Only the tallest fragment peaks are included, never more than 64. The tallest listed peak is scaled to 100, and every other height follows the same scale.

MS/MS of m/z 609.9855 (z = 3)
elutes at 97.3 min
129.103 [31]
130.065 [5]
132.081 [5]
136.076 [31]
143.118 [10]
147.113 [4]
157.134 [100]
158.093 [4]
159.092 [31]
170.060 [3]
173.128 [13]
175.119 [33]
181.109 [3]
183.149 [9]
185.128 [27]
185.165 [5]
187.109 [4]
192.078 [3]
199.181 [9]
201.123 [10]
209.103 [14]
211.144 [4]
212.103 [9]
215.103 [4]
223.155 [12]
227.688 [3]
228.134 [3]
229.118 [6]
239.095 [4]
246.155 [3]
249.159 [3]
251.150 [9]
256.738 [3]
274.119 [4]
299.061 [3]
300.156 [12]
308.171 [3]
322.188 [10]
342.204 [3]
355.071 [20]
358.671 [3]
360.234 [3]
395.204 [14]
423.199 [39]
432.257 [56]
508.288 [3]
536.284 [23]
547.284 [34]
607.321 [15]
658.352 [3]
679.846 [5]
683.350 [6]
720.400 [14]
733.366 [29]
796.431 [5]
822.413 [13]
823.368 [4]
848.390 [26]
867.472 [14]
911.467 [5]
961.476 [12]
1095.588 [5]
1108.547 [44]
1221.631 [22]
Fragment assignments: {"y(1)": 175.119, "y(4)": 432.257, "y(5)": 547.284, "y(6)": 733.366, "y(7)": 848.390, "y(8)": 961.476, "y(9)": 1108.547, "y(10)": 1221.631, "y(11) 2+": 679.846, "y(14) 2+": 822.413, "b(2)": 185.128, "b(3)": 300.156, "b(6)": 607.321, "b(7)": 720.400, "b(8)": 867.472, "b(10)": 1095.588, "y(1)-NH3": 158.093, "y(6)-NH3 2+": 358.671, "a(2)": 157.134, "TV-CO internal": 173.128, "AH-CO internal": 181.109, "DV-CO internal": 187.109, "TV internal": 201.123, "AH internal": 209.103, "DV internal": 215.103, "HI-CO internal": 223.155, "ID internal": 229.118, "HI internal": 251.150, "VAH internal": 308.171, "AHI internal": 322.188, "DVAH internal": 423.199, "imm. W": 159.092}
Interpretation: AIDVAHIFIDWDGTVR
Posterior probability: 99%
Elemental formula: C84H126N22O24; Calculated monoisotopic mass: 1826.9315 Da; Mass error: +1.7 ppm; Cleavages seen: 11 of 15; Measured neutral mass: 1826.935 Da

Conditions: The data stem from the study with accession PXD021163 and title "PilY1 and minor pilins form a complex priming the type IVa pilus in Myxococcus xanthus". Organism: Myxococcus xanthus DK 1622. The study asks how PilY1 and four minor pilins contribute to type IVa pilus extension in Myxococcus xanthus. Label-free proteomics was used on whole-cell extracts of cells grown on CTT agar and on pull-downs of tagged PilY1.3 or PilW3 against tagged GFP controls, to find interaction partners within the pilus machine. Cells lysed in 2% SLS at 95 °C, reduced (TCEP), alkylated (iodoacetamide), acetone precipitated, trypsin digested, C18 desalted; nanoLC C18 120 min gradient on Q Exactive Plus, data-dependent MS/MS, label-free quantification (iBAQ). Sample details: strain: DK1622 derivative. The protease here was trypsin.